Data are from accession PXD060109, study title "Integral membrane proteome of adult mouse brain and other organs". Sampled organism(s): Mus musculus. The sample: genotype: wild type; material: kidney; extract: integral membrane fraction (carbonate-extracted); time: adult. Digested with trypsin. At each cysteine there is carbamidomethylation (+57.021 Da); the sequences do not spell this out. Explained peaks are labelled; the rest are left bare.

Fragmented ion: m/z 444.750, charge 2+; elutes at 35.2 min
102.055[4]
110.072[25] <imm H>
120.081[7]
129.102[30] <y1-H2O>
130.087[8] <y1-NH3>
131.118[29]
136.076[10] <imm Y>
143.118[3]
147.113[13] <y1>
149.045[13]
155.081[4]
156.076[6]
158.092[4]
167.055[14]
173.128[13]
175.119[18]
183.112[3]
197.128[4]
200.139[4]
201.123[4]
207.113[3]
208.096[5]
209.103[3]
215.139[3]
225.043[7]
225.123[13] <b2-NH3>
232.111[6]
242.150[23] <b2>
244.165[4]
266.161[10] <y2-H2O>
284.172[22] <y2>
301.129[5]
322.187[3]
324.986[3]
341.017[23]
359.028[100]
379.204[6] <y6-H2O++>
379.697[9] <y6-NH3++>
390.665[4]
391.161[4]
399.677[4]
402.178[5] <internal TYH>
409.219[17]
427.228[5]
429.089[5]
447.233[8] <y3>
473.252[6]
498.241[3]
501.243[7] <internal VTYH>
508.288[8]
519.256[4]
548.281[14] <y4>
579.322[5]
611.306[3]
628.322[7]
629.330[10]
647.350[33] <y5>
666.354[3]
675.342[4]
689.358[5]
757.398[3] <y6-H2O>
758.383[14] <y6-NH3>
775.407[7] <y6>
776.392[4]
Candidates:
1. LQVTYHK | high, 99%
PTMs: none
Molecular formula: C41H65N11O11
Monoisotopic mass: 887.4865 Da
Share of listed intensity explained: 40%
Bonds covered: 6 of 6
Precursor neutral mass: 887.485 Da
Order not fixed by the main ion series: none
Further peaks fit a co-eluting peptide: KVAHSDKPGSTSAVSFR (4+, m/z 444.24): 175.119 y1 | 322.187 y2 | 409.219 y3 | 508.288 y4 | 579.322 y5 | 666.354 y6